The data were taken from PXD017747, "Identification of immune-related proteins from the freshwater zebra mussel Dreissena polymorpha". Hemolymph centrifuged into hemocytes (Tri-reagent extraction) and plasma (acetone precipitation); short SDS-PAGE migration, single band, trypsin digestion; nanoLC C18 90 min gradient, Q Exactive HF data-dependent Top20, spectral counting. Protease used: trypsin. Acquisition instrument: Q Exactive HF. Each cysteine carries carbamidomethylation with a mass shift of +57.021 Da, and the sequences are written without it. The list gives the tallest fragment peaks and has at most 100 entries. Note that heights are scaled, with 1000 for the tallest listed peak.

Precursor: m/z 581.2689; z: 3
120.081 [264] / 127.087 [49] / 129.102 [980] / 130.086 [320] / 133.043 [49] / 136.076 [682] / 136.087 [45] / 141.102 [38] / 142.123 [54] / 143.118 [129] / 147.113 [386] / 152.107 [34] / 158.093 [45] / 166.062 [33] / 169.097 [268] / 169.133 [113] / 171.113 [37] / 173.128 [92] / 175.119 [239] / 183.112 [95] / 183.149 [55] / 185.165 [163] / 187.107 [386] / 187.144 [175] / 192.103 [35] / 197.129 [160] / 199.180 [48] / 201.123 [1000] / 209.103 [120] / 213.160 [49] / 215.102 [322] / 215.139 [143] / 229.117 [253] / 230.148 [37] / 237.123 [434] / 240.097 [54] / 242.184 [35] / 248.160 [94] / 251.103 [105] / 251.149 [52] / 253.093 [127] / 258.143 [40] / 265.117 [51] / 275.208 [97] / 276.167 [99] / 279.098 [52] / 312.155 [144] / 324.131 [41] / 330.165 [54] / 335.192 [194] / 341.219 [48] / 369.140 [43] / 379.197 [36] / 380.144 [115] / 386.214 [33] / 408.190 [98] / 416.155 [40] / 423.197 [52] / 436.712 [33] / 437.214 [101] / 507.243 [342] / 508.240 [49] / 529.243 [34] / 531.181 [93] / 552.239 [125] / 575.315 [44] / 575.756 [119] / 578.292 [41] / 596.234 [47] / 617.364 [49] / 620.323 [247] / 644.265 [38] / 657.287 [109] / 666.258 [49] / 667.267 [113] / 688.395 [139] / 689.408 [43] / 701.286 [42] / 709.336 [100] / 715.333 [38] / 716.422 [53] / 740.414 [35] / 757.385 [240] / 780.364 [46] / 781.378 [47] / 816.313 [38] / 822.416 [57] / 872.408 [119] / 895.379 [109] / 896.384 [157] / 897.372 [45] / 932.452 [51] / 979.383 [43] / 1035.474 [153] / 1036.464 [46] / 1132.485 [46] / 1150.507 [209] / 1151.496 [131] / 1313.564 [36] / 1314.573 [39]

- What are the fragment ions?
  147.113 is y1, 248.160 is y2, 335.192 is y3, 507.243 is y5, 620.323 is y6, 757.385 is y7, 379.197 is y7²⁺, 872.408 is y8, 436.712 is y8²⁺, 1035.474 is y9, 1150.507 is y10, 575.756 is y10²⁺, 1313.564 is y11, 657.287 is y11²⁺, 215.102 is b2, 129.102 is y1-H2O, 130.086 is y1-NH3, 230.148 is y2-H2O, 1132.485 is y10-H2O, 187.107 is a2, 312.155 is internal DLT-H2O, 330.165 is internal DLT, 380.144 is internal TYD, 416.155 is internal YDH, 423.197 is internal DHLG, 529.243 is internal YDHL, 531.181 is internal DYDH, 136.076 is imm. Y, 1314.573 is y11 isotope

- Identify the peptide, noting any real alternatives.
  VDLTYDYDHLGDSTK
Posterior probability: 99%

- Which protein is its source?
  NADH-ubiquinone oxidoreductase 75 kDa subunit, mitochondrial (DPMN_161257, A0A9D4IPI0), residues 440 to 454 (other genes whose proteins hold it: 1).

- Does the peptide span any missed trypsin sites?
  It has none.